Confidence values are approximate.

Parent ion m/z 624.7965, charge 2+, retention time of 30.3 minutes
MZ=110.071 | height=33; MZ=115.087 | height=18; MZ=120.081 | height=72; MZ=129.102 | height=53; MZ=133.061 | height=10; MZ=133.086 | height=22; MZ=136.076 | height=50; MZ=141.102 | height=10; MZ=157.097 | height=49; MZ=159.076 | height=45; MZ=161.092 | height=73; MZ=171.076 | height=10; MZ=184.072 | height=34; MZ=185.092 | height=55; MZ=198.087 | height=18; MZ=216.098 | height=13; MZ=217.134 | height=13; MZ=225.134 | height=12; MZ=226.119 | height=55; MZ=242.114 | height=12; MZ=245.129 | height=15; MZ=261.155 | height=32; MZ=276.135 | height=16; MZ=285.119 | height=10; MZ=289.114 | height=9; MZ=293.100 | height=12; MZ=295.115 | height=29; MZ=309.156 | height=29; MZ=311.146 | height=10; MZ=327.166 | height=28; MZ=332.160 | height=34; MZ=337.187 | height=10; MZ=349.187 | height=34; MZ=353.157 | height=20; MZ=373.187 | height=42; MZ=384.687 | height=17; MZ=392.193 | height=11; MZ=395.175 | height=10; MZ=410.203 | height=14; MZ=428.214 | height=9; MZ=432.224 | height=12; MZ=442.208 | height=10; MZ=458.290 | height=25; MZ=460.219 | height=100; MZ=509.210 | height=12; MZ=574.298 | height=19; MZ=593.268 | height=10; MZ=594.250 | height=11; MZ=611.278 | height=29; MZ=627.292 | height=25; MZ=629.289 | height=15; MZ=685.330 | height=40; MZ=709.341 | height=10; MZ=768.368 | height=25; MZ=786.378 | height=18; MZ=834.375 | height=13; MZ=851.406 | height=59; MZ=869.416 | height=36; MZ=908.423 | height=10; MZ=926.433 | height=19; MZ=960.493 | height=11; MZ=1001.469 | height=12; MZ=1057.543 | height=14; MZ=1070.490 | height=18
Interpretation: SPFQPQTTGGSAA
Certainty: almost certain
Next best: none found
Elemental formula: C53H81N15O20
Error: +0.2 ppm
From protein: Arf-GAP domain and FG repeat-containing protein 1 (AGFG1, P52594)
Protein's organism: Homo sapiens
Neutral mass: 1247.578 Da
Annotation: y2 161.09 | b2 185.09 | b3 332.16 | b4 460.22 | b6 685.33 | b7 786.38 | b10 1001.47 | b4-H2O 442.21 | b7-H2O 768.37 | b8-H2O 869.42 | b9-H2O 926.43 | b11-H2O 1070.49 | a2 157.10 | a4 432.22 | internal-TGG-H2O 198.09 | internal-TGG 216.10 | internal-PQT-H2O 309.16 | internal-PQT 327.17 | internal-PFQ 373.19 | internal-PQTT 428.21 | F immonium 120.08

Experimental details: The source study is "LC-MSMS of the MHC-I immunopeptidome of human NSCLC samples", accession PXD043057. In terms of species, the sample is from Homo sapiens. Conditions of this sample: material: lung tumor tissue; clinical group: non-small cell lung carcinoma; extract: MHC class I immunoprecipitation (W6/32), eluted peptides. Protease treatment was omitted before the peptides were measured. The experiment used orbitrap as its mass spectrometer.